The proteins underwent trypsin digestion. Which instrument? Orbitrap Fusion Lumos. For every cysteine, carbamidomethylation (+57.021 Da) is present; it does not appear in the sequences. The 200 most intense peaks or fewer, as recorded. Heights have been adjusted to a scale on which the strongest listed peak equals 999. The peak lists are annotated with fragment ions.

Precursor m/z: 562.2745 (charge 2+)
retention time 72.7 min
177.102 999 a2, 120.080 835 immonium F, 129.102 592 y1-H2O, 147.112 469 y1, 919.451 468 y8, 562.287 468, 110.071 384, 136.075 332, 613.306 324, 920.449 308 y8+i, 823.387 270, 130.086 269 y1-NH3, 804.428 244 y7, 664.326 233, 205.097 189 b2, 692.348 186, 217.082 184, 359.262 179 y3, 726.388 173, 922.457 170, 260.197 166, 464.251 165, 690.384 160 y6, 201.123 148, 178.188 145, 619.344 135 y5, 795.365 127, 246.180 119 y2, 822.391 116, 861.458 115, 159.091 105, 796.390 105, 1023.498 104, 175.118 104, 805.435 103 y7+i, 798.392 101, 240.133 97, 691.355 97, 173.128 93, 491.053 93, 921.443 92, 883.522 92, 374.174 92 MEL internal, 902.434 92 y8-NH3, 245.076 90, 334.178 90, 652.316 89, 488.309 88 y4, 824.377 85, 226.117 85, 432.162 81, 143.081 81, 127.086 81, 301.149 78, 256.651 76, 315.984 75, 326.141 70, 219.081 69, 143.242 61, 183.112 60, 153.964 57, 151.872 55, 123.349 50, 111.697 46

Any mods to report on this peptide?
The answer is no.

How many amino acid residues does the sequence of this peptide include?
10 residues in total.

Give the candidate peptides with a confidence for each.
GFDNAMELVK (near certain)

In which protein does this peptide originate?
FYVE, RhoGEF and PH domain-containing protein 4 (FGD4, Q96M96), residues 305 to 314.